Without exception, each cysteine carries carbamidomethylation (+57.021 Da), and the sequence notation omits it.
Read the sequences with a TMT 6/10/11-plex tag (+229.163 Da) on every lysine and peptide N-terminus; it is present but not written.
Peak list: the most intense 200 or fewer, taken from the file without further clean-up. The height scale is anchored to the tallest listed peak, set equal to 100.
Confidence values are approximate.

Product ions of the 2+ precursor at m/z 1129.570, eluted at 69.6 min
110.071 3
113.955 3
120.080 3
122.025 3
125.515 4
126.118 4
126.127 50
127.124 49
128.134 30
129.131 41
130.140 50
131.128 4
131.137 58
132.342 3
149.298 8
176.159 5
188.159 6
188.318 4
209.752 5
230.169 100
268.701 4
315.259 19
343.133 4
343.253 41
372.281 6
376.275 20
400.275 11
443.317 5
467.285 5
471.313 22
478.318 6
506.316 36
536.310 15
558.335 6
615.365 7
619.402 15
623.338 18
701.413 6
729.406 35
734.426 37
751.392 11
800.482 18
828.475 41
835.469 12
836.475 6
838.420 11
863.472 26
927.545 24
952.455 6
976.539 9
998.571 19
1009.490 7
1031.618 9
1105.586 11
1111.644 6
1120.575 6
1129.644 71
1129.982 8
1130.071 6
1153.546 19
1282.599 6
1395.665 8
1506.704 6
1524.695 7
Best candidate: LYLDELEGSGNSGASCK (99%)
Monoisotopic mass: 2257.1302 Da
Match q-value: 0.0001
Precursor neutral mass: 2257.125 Da
Peak labels: 376.275 y1, 536.310 y2, 623.338 y3, 751.392 y5, 838.420 y6, 952.455 y7, 1009.490 y8, 1153.546 y10, 1282.599 y11, 1395.665 y12, 1524.695 y13, 343.253 b1, 506.316 b2, 619.402 b3, 734.426 b4, 863.472 b5, 976.539 b6, 1105.586 b7, 1506.704 y13-H2O, 315.259 a1, 478.318 a2, 835.469 a5, 1120.575 parent-H2O++, 230.169 whole tag, 126.118 reporter ion, 126.127 reporter ion, 127.124 reporter ion, 128.134 reporter ion, 129.131 reporter ion, 130.140 reporter ion, 131.137 reporter ion, 836.475 a5 iso1

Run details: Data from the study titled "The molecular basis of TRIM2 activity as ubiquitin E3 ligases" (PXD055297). The study's record names Homo sapiens and Mus musculus. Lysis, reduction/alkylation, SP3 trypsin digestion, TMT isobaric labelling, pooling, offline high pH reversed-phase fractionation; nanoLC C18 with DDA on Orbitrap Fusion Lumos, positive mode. Sample conditions: method: TMT isobaric labelling, high pH reversed-phase fractionation, nanoLC-MS/MS DDA; fraction: fraction 11. The peptides result from digestion with trypsin. For these spectra the fragmentation method was HCD.